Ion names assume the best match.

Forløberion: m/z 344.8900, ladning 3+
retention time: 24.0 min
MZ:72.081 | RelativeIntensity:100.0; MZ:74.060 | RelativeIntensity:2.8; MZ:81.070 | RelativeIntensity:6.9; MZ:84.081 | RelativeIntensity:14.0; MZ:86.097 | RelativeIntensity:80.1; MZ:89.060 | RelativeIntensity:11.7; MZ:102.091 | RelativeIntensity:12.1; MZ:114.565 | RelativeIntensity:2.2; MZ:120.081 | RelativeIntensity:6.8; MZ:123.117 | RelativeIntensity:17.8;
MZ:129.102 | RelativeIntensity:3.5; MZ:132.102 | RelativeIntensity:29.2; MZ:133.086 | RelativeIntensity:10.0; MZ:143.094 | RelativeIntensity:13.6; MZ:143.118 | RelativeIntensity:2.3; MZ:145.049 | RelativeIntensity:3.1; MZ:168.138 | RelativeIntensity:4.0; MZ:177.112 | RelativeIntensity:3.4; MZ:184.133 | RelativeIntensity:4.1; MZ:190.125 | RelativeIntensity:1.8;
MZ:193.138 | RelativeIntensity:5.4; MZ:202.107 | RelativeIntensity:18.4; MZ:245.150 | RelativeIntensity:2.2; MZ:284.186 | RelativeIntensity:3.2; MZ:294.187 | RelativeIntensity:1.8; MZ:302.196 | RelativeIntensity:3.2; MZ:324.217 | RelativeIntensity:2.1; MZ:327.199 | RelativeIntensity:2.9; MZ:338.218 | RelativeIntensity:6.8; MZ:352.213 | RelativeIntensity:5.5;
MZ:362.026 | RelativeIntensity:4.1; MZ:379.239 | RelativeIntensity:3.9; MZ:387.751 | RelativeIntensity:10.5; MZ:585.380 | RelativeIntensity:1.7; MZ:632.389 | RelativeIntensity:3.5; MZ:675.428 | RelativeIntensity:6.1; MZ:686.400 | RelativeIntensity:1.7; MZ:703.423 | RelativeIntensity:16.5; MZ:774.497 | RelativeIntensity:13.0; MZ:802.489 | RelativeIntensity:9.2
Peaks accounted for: 132.102 -> y1 +I, 632.389 -> b5, 703.423 -> b6 +A, 352.213 -> b6²⁺, 802.489 -> b7 +V, 686.400 -> b6-NH3, 675.428 -> a6, 774.497 -> a7, 72.081 -> immonium V, 74.060 -> immonium T, 84.081 -> immonium K-NH3, 86.097 -> immonium L/I, 120.081 -> immonium F
Peptide: KTRVFAVVI
Confidence in the match: 98%
Mods: none | Monoisotopic mass: 1031.6492 Da | Bonds covered: 4 of 8 | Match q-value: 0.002 | Precursor neutral mass: 1031.648 Da | Residues the ladder does not order: K1-F5

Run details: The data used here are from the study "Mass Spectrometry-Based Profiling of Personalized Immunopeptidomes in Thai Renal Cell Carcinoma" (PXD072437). This sample is of Homo sapiens origin. Experimental condition: material: kidney tumour tissue; clinical group: renal cell carcinoma; extract: HLA class I immunopeptides (W6/32 immunoprecipitation); fraction: 5. Protease treatment was omitted before the peptides were measured. Tandem mass spectra were obtained on Q Exactive HF.